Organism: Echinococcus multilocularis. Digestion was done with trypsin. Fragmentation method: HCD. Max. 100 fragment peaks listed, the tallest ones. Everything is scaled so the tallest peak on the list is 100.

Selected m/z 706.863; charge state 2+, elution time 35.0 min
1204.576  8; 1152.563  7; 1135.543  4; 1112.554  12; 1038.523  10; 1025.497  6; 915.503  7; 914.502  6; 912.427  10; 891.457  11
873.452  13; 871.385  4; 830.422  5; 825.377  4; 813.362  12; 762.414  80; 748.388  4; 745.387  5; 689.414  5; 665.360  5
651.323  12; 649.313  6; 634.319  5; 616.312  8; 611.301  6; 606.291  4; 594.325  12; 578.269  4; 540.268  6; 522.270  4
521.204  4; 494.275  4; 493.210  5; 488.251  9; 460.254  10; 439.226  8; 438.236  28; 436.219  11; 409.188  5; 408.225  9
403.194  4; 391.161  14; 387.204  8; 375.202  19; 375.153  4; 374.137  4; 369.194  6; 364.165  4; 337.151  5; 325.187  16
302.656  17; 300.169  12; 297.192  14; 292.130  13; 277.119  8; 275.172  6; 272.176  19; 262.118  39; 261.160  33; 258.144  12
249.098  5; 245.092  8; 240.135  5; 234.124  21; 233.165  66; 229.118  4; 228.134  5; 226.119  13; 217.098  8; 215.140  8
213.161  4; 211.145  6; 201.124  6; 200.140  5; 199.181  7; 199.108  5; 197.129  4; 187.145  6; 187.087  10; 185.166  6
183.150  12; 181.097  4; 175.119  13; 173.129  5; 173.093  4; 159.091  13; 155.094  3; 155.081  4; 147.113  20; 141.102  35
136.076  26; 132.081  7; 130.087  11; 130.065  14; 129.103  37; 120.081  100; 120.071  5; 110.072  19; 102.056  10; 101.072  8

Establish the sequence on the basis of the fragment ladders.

For precursor m/z 706.863 and charge 2+: neutral mass 1411.711 Da.

y series, C-terminal end first, starting from the mass of water plus a proton (19.018):
y1 147.113: +128.095 = K
y2 275.172: +128.059 = Q
y3 438.236: +163.064 = Y
y? 594.325: +156.089 = possibly R, or G + V (order not shown)
y? 665.360: +71.035 = A
y? 762.414: +97.054 = P
y? 891.457: +129.043 = E
y? 1038.523: +147.066 = F
y? 1152.563: +114.040 = N
Step from the last y ion to MH+: 260.16 = possibly F + L/I (order not shown)

b ladder as read from the N-terminus, with a proton (1.007) as the base:
b2 261.160: +260.153 = possibly F + L/I (order not shown)
b3 375.202: +114.042 = N
b4 522.270: +147.068 = F
b5 651.323: +129.053 = E

Result: <260.153>NFEPA<156.089>YQK, incomplete where a mass is shown.

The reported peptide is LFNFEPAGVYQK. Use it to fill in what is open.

- LF: calculated 260.152, observed 260.153
- GV: calculated 156.090, observed 156.089
Peptide mass: 1411.714 Da (calculated).

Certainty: near certain
Peak annotations: immonium Q (101.072) | immonium E (102.056) | immonium F (120.081) | y_1-H2O (129.103) | y_1-NH3 (130.087) | immonium Y (136.076) | y_1 (147.113) | int. PAG (226.119) | int. AGV (228.134) | a_2 (233.165) | int. FN-CO (234.124) | y_2-NH3 (258.144) | b_2 (261.160) | int. FN (262.118) | y_2 (275.172) | int. FE (277.119) | int. YQ (292.130) | int. PAGV (325.187) | b_3 (375.202) | int. NFE (391.161) | int. FNF (409.188) | y_3 (438.236) | int. PAGVY (488.251) | a_4 (494.275) | b_4 (522.270) | y_5 (594.325) | int. PAGVYQ (616.312) | b_5 (651.323) | y_6 (665.360) | y_7-NH3 (745.387) | y_7 (762.414) | y_8-H2O (873.452) | y_8 (891.457) | y_9 (1038.523) | y_10-NH3 (1135.543) | y_10 (1152.563)